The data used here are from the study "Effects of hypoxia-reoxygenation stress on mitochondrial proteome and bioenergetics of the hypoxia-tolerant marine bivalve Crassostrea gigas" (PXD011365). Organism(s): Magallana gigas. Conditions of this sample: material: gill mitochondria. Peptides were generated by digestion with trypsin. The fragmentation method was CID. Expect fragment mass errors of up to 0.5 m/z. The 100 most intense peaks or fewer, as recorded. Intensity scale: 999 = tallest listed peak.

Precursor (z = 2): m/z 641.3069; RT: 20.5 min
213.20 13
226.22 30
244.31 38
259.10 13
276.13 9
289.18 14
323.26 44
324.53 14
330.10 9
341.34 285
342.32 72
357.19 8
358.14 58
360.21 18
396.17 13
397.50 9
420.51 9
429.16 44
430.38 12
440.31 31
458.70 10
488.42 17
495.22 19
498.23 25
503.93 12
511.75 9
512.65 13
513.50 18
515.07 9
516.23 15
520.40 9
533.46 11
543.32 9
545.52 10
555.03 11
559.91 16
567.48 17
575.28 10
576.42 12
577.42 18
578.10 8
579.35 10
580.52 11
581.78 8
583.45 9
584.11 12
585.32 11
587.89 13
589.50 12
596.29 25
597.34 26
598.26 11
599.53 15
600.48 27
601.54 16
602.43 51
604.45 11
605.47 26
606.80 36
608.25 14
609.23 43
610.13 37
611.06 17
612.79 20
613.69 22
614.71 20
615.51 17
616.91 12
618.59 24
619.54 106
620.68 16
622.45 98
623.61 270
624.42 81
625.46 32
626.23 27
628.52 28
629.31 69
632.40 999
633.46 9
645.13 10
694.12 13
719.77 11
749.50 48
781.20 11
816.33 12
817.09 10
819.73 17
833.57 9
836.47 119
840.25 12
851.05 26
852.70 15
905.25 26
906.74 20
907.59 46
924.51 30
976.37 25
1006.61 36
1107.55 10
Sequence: QM(ox)VASFNQANR [99%]
Mods: oxidation on M2
Elemental formula: C52H84N18O18S
Share of listed intensity explained: 37%
Bonds covered: 5 of 10
Annotation:
358.14	b(3)-NH3
429.16	b(4)-NH3
602.43	y(5)
632.40	prec-H2O 2+
749.50	y(6)
836.47	y(7)
907.59	y(8)
1006.61	y(9)